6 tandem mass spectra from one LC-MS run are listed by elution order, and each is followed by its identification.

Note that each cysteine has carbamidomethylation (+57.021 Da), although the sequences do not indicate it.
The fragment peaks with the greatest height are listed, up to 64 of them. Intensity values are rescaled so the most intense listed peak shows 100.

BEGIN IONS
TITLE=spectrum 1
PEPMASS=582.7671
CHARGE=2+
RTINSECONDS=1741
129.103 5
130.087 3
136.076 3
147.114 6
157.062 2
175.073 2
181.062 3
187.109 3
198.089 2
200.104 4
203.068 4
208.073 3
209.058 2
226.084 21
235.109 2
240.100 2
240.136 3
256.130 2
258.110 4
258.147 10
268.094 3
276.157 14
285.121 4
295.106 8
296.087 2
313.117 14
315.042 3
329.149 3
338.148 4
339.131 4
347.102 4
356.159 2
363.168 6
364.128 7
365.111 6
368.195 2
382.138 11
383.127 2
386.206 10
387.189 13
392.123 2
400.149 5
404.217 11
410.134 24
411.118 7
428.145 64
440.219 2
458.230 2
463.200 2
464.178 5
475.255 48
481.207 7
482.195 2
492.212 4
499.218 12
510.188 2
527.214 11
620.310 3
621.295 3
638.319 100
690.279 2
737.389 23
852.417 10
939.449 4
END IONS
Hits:
- [Gln->pyro-Glu]-QNSDVYAQEK [99%]
Mods: cyclisation to pyroglutamate on the N-terminus | Chemical formula: C49H73N13O20 | Intensity explained: 86% | Neutral mass: 1163.520 Da | Residues whose order the peaks leave open: Q1-N2
Peaks accounted for: 129.103 (y1-H2O), 130.087 (y1-NH3), 136.076 (immonium Y), 147.114 (y1), 175.073 (internal-SD-CO), 198.089 (a2), 200.104 (internal-AQ), 203.068 (internal-SD), 208.073 (b2-H2O), 209.058 (b2-NH3), 226.084 (b2), 235.109 (internal-YA), 240.100 (internal-QE-H2O), 258.110 (internal-QE), 258.147 (y2-H2O), 276.157 (y2), 285.121 (a3), 295.106 (b3-H2O), 296.087 (b3-NH3), 313.117 (b3), 329.149 (internal-AQE), 363.168 (internal-YAQ), 386.206 (y3-H2O), 387.189 (y3-NH3), 400.149 (a4), 404.217 (y3), 410.134 (b4-H2O), 411.118 (b4-NH3), 428.145 (b4), 458.230 (y4-NH3), 475.255 (y4), 492.212 (internal-YAQE), 499.218 (a5), 510.188 (b5-NH3), 527.214 (b5), 620.310 (y5-H2O), 621.295 (y5-NH3), 638.319 (y5), 690.279 (b6), 737.389 (y6), 852.417 (y7), 939.449 (y8)

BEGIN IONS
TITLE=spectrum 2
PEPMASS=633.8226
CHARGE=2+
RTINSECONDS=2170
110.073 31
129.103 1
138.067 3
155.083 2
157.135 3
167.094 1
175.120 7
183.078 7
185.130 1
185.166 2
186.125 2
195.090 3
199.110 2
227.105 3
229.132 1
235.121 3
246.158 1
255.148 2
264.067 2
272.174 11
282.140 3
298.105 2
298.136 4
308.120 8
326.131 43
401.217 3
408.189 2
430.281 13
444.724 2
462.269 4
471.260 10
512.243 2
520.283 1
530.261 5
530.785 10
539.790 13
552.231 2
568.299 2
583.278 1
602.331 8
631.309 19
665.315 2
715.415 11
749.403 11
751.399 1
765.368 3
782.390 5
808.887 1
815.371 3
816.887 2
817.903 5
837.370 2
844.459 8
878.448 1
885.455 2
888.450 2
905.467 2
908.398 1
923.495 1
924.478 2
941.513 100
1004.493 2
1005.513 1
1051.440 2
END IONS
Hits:
- MGHPEIGDAIAR [99%]
Mods: none | Chemical formula: C53H87N17O17S | Intensity explained: 72% | Neutral mass: 1265.631 Da | Residues whose order the peaks leave open: G7-D8
Peaks accounted for: 110.073 (immonium H), 157.135 (internal-AI-CO), 167.094 (internal-GH-CO), 175.120 (y1), 185.130 (internal-AI), 195.090 (internal-GH), 199.110 (internal-PE-CO), 227.105 (internal-PE), 229.132 (y2-NH3), 235.121 (internal-HP), 246.158 (y2), 298.136 (a3), 308.120 (b3-H2O), 326.131 (b3), 430.281 (y4), 471.260 (y9^2), 512.243 (internal-PEIGD), 530.785 (y10-H2O^2), 539.790 (y10^2), 552.231 (b5), 568.299 (y11^2), 583.278 (internal-PEIGDA), 602.331 (y6), 665.315 (b6), 715.415 (y7), 837.370 (b8), 844.459 (y8), 908.398 (b9), 923.495 (y9-H2O), 924.478 (y9-NH3), 941.513 (y9)

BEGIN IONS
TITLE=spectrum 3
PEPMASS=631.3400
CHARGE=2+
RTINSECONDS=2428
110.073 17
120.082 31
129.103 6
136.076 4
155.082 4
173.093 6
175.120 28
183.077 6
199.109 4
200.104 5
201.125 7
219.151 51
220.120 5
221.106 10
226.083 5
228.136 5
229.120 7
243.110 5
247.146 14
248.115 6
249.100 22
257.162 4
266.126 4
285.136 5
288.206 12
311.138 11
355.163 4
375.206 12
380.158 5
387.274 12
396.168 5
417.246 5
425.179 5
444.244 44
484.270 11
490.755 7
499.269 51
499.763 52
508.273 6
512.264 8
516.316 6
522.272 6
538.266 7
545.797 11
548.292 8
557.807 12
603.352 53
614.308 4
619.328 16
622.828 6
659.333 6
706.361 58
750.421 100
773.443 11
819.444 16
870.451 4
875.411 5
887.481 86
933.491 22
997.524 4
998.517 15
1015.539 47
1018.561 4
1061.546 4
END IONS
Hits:
- FVQHFSQ[Deamidated]IVR [90%]
Mods: deamidation on Q7 | Chemical formula: C59H88N16O15 | Intensity explained: 68% | Neutral mass: 1260.665 Da | Residues whose order the peaks leave open: I8-V9
Peaks accounted for: 110.073 (immonium H), 120.082 (immonium F), 175.120 (y1), 219.151 (a2), 228.136 (internal-VQ), 247.146 (b2), 257.162 (y2-NH3), 266.126 (internal-QH), 285.136 (internal-HF), 375.206 (b3), 387.274 (y3), 444.244 (y7^2), 484.270 (a4), 499.269 (y8-H2O^2), 499.763 (y8-NH3^2), 508.273 (y8^2), 512.264 (b4), 516.316 (y4), 557.807 (y9^2), 603.352 (y5), 622.828 (parent-NH3^2), 659.333 (b5), 750.421 (y6), 870.451 (y7-NH3), 875.411 (b7), 887.481 (y7), 997.524 (y8-H2O), 998.517 (y8-NH3), 1015.539 (y8)

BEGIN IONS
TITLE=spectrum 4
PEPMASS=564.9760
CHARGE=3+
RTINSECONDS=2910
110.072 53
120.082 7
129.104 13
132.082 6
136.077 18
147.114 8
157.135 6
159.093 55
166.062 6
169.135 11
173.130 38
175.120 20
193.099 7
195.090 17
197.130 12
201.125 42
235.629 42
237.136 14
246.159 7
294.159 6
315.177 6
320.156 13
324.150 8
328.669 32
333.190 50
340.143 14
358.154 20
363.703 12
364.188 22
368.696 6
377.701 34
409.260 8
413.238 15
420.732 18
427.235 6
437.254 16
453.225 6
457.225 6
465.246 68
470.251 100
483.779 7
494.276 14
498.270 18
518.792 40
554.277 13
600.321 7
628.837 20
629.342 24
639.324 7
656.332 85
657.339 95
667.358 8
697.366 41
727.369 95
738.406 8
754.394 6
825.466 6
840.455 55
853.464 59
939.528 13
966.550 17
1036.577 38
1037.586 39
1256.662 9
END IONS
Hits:
- SLVHGYPVLAWHSAR [99%]
Mods: none | Chemical formula: C79H117N23O19 | Intensity explained: 92% | Neutral mass: 1691.906 Da | Residues whose order the peaks leave open: S1-L2
Peaks accounted for: 110.072 (immonium H), 136.077 (immonium Y), 159.093 (immonium W), 169.135 (internal-PV-CO), 173.130 (a2), 175.120 (y1), 195.090 (internal-HG), 197.130 (internal-PV), 201.125 (b2), 235.629 (y4^2), 237.136 (internal-VH), 246.159 (y2), 294.159 (internal-VHG), 315.177 (y3-H2O), 320.156 (y5-NH3^2), 324.150 (internal-WH), 328.669 (y5^2), 333.190 (y3), 358.154 (internal-HGY), 364.188 (y6^2), 368.696 (b7-H2O^2), 377.701 (b7^2), 409.260 (a4), 420.732 (y7^2), 427.235 (b8^2), 437.254 (b4), 453.225 (y4-NH3), 457.225 (internal-VHGY), 465.246 (y12^3), 470.251 (y4), 483.779 (b9^2), 494.276 (b5), 498.270 (y13^3), 518.792 (y9^2), 600.321 (y10^2), 628.837 (y11^2), 629.342 (a6), 639.324 (b6-H2O), 656.332 (y5), 657.339 (b6), 697.366 (y12^2), 727.369 (y6), 754.394 (b7), 825.466 (a8), 840.455 (y7), 853.464 (b8), 939.528 (y8), 966.550 (b9), 1036.577 (y9), 1037.586 (b10), 1256.662 (y11)

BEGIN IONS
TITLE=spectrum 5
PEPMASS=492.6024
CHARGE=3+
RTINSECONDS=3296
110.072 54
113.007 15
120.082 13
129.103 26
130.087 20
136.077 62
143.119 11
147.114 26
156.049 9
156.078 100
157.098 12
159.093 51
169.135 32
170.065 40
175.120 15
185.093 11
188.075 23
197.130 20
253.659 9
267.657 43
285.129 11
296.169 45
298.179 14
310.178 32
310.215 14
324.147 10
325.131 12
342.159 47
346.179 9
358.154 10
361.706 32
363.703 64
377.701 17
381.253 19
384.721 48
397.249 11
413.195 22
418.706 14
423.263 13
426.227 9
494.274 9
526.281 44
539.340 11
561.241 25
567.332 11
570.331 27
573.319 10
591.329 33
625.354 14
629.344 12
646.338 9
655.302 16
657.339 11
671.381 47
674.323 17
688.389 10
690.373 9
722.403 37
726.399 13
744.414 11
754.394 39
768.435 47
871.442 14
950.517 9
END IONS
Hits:
- PSLVHGYPVLAWH [99%]
Mods: none | Chemical formula: C72H102N18O16 | Intensity explained: 55% | Neutral mass: 1474.785 Da | Residues whose order the peaks leave open: P1-S2
Peaks accounted for: 110.072 (immonium H), 136.077 (immonium Y), 156.078 (y1), 157.098 (a2), 159.093 (immonium W), 169.135 (internal-PV-CO), 185.093 (b2), 197.130 (internal-PV), 267.657 (b5^2), 296.169 (b6^2), 298.179 (b3), 310.215 (internal-PVL), 324.147 (y2-H2O), 342.159 (y2), 358.154 (internal-HGY), 361.706 (y6^2), 377.701 (b7^2), 381.253 (internal-PVLA), 397.249 (b4), 413.195 (y3), 426.227 (b8^2), 526.281 (y4), 567.332 (internal-PVLAW), 573.319 (b6-H2O), 591.329 (b6), 625.354 (y5), 722.403 (y6), 726.399 (a7), 754.394 (b7), 950.517 (b9)

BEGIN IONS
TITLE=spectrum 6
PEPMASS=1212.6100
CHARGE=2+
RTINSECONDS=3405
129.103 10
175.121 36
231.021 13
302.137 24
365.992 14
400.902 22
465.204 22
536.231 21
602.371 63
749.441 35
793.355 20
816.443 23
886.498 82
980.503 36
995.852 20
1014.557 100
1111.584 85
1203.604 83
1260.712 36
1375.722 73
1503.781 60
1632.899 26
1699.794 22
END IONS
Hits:
- SDVYAQEKQDFVQHFSQIVR [99%]
Mods: none | Chemical formula: C108H162N30O34 | Intensity explained: 84% | Neutral mass: 2423.205 Da | Residues whose order the peaks leave open: S1-D2, A5-E7, F11-V12, S16-V19
Peaks accounted for: 175.121 (y1), 302.137 (b3), 465.204 (b4), 602.371 (y5), 749.441 (y6), 793.355 (b7), 816.443 (y13^2), 886.498 (y7), 980.503 (y16^2), 1014.557 (y8), 1111.584 (y18^2), 1203.604 (parent-H2O^2), 1260.712 (y10), 1375.722 (y11), 1503.781 (y12)

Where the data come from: The sample comes from Homo sapiens. The experiment used HCD for fragmentation.